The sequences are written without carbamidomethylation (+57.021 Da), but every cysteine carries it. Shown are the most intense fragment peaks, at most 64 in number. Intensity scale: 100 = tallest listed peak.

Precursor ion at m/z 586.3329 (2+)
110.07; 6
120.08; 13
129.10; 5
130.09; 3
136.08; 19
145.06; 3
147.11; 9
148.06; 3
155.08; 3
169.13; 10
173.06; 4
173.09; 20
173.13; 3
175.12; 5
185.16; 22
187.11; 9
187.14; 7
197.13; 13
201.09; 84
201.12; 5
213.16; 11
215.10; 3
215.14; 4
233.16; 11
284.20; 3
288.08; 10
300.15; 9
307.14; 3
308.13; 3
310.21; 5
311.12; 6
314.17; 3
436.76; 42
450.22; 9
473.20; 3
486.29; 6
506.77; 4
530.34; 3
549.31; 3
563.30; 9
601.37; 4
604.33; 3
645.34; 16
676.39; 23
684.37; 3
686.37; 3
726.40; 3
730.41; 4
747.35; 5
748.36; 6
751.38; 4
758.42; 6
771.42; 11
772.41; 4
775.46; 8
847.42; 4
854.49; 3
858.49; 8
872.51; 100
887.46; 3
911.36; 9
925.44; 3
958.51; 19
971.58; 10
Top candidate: AEVPVLLTSDK - 99%
Modified residues: none; Formula: C52H90N12O18; Calculated monoisotopic mass: 1170.6496 Da; Intensity explained: 58%; Bond coverage: 7 of 10; Protein match: Microtubule-associated protein (Map4, A0A0G2JFH2); Observed mass: 1170.651 Da; Residues the ladder does not order: A1-E2, T8-D10
Interpreted peaks:
147.11,y1 +K
450.22,y4 +TSD
563.30,y5 +L
676.39,y6 +L
775.46,y7 +V
872.51,y8 +P
436.76,y8++
971.58,y9 +V
486.29,y9++
201.09,b2 +AE
300.15,b3 +V
129.10,y1-H2O
130.09,y1-NH3
758.42,y7-NH3
173.09,a2
169.13,VP-CO internal
187.14,LT-CO internal
197.13,VP internal
215.14,LT internal
310.21,PVL internal
Apparently also in the isolation window: VLAELPQCLK (2+), giving b2 213.16, b3 284.20, y5 645.34, y7 887.46, y8 958.51

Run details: Material from Mus musculus was analysed. Sample conditions: material: primary myoblasts; genotype: floxed control (Tnf flox); time: 2 days differentiation; extract: cytoplasmic protein fraction. Cleavage enzyme: trypsin. The peptide ions were fragmented by HCD; the mass spectrometer was Orbitrap Exploris 480.